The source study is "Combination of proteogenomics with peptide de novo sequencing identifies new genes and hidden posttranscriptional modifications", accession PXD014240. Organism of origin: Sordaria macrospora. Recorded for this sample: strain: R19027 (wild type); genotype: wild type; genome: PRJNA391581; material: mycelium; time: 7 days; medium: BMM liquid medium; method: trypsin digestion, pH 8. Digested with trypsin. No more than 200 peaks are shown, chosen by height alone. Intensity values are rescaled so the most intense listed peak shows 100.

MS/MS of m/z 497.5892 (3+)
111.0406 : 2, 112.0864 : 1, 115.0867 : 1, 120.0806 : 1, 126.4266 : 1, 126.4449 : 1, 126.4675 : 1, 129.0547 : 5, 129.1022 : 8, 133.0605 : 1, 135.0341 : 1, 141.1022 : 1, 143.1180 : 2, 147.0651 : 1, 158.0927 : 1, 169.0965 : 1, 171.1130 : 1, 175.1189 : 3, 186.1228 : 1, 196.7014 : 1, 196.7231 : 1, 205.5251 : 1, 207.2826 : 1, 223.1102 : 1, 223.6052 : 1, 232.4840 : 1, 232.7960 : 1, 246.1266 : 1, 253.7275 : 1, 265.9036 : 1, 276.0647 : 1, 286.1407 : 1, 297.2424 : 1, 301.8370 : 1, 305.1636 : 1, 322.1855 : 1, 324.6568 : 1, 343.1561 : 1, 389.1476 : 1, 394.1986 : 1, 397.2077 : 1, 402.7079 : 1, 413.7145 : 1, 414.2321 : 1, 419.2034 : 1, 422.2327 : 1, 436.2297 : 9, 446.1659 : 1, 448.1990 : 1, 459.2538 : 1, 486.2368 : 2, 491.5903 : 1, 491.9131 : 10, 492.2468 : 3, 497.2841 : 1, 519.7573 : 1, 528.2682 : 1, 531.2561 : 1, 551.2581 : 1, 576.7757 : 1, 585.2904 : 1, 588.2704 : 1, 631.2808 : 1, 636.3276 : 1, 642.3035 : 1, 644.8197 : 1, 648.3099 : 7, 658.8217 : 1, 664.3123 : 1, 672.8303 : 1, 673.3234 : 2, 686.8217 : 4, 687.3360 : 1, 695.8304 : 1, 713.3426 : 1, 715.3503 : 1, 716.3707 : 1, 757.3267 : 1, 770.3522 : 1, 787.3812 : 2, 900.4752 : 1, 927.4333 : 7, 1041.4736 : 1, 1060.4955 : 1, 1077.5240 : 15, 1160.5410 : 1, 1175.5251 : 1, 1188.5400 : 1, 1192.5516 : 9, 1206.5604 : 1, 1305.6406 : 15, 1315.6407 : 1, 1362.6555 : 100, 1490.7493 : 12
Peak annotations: 175.1189 (y1 +R), 322.1855 (y2 +F), 436.2297 (y3 +N), 551.2581 (y4 +D), 648.3099 (y5 +P), 324.6568 (y5(2+)), 402.7079 (y6(2+) +R), 459.2538 (y7(2+) +L), 1077.5240 (y8 +C(+57.02)), 1192.5516 (y9 +D), 1305.6406 (y10 +L), 1362.6555 (y11 +G), 186.1228 (b2 +KG), 414.2321 (b4 +LD), 422.2327 (b7(2+) +C(+57.02)LR), 528.2682 (b9(2+) +PD), 585.2904 (b10(2+) +N), 658.8217 (b11(2+) +F), 158.0927 (y1-NH3), 305.1636 (y2-NH3), 419.2034 (y3-NH3), 631.2808 (y5-NH3), 787.3812 (y6-NH3), 394.1986 (y6-NH3(2+)), 900.4752 (y7-NH3), 1060.4955 (y8-NH3), 1175.5251 (y9-NH3), 588.2704 (y9-NH3(2+)), 672.8303 (y11-H2O(2+)), 673.3234 (y11-NH3(2+)), 169.0965 (b2-NH3), 141.1022 (b3-H2O(2+)), 397.2077 (b4-NH3), 413.7145 (b7-NH3(2+)), 519.7573 (b9-NH3(2+)), 576.7757 (b10-NH3(2+)), 491.5903 (precursor-H2O(3+)), 491.9131 (precursor-NH3(3+)), 1490.7493 (precursor), 143.1180 (int. GL-CO), 171.1130 (int. GL), 276.0647 (int. DC(+57.02)), 286.1407 (int. GLD), 389.1476 (int. LDC(+57.02)), 112.0864 (imm R-NH3), 120.0806 (imm F), 492.2468 (precursor-NH3(3+) isotope)
Ranked matches:
1) KGLDC(+57.02)LRPDNFR	secure, 99%
Formula: C63H103N21O19S
Calculated monoisotopic mass: 1489.7460 Da
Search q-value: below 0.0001